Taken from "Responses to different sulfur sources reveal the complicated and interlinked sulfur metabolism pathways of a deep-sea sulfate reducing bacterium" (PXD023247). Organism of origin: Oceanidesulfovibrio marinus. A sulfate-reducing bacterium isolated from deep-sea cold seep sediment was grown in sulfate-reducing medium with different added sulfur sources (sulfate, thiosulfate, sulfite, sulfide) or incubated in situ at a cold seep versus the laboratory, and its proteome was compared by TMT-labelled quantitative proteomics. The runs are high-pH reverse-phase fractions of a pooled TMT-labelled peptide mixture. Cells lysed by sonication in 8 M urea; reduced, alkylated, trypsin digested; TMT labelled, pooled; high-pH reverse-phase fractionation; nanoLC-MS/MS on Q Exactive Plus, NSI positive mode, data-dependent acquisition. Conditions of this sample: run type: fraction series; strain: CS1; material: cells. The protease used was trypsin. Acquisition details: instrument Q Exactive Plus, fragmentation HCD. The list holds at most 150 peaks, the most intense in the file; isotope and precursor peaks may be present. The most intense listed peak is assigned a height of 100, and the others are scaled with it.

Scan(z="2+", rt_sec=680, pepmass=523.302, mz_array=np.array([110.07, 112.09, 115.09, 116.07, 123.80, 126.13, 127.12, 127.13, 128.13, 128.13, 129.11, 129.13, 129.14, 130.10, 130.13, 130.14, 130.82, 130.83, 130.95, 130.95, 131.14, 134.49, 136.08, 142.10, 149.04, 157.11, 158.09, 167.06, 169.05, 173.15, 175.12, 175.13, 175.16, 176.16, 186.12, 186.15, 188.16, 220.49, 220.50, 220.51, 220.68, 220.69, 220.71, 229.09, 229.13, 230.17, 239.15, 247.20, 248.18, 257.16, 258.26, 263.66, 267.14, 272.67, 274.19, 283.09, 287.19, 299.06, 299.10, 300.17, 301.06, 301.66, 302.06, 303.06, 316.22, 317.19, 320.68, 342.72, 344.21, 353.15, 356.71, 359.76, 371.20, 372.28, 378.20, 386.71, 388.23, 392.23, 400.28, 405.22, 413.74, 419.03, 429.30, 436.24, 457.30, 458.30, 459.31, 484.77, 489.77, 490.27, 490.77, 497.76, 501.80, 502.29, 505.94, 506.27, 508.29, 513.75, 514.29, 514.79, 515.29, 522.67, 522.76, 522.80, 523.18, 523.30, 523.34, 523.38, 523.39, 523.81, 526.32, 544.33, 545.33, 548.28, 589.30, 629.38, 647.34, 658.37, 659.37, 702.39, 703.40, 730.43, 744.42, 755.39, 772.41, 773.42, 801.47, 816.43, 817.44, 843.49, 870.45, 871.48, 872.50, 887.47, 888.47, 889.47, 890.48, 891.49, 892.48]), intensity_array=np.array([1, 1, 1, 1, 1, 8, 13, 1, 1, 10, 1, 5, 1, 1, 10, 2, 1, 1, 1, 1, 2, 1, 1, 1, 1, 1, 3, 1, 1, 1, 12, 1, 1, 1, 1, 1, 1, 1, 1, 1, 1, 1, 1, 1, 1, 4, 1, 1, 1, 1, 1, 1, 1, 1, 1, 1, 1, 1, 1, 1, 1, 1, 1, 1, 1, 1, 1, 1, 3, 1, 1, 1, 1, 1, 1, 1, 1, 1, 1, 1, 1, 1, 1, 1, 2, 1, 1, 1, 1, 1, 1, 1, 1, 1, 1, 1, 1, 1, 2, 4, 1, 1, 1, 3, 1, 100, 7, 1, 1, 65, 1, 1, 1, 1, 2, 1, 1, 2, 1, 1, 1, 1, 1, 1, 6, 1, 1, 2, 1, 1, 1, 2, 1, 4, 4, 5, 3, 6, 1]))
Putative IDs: {"[+229.1629]-NLSNNVR": 0.98}
Modifications: a TMT 6/10/11-plex tag on the N-terminus | Elemental formula: C40[13C]4H77N14[15N]O14 | Monoisotopic mass: 1044.5879 Da | Explained intensity: 60% | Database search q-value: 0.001 | Precursor neutral mass: 1044.589 Da
Fragment annotation:
mz,ion
112.09,imm(R-17)
126.13,reporter ion
127.12,reporter ion
127.13,reporter ion
128.13,reporter ion
128.13,reporter ion
129.11,imm(R)
129.13,reporter ion
129.14,reporter ion
130.13,reporter ion
130.14,reporter ion
131.14,reporter ion
157.11,y1-18
158.09,y1-17
175.12,y1
229.09,int(NN)
230.17,intact tag
257.16,y2-17
274.19,y2
316.22,a1
344.21,b1
371.20,y3-17
388.23,y3
429.30,a2
457.30,b2
458.30,b2 13C
514.29,precursor-18^2
514.79,precursor-17^2
515.29,precursor-17^2 13C
523.30,precursor^2
526.32,b3-18
544.33,b3
545.33,b3 13C
589.30,y5
658.37,b4
659.37,b4 13C
702.39,y6
703.40,y6 13C
744.42,a5
755.39,b5-17
772.41,b5
773.42,b5 13C
843.49,a6
871.48,b6